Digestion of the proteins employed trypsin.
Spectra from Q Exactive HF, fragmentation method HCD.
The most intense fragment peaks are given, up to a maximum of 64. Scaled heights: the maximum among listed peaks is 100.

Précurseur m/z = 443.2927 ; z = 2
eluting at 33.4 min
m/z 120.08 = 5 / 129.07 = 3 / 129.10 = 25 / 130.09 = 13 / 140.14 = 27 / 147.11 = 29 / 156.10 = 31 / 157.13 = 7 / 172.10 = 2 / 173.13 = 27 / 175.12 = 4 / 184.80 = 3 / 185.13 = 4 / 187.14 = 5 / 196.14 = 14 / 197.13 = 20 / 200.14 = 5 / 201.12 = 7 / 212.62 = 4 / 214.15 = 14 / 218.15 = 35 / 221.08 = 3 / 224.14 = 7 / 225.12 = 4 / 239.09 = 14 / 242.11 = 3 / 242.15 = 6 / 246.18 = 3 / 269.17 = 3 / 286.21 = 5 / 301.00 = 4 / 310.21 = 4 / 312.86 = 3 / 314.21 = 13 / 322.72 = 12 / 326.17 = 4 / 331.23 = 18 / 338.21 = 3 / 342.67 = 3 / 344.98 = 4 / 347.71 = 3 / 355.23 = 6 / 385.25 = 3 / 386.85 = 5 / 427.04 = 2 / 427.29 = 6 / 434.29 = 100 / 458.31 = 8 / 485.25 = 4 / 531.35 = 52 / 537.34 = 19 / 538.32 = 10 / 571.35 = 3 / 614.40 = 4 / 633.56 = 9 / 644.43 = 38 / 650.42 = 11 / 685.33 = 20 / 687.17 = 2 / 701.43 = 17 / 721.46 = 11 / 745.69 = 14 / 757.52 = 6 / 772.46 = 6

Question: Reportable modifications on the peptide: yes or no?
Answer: Reportable modification: yes; lactylation on K4.

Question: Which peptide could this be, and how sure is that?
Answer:
* QLIK[Lactyl]IAK: fairly confident, 90%

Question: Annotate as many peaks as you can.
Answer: 129.10 y1-18, 130.09 y1-17, 147.11 y1, 157.13 int(IA-28), 185.13 int(IA), 200.14 y2-18, 201.12 y2-17, 214.15 a2, 218.15 y2, 224.14 b2-18, 225.12 b2-17, 242.15 b2, 269.17 b4-18^2, 314.21 y3-17, 322.72 y5^2, 331.23 y3, 338.21 b3-17, 355.23 b3, 385.25 int(K[Lactyl]IA), 427.29 int(LIK[Lactyl]), 434.29 parent-18^2, 531.35 y4, 537.34 b4-18, 538.32 b4-17, 644.43 y5, 650.42 b5-18, 721.46 b6-18, 757.52 y6

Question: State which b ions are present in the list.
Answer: b2 and b3.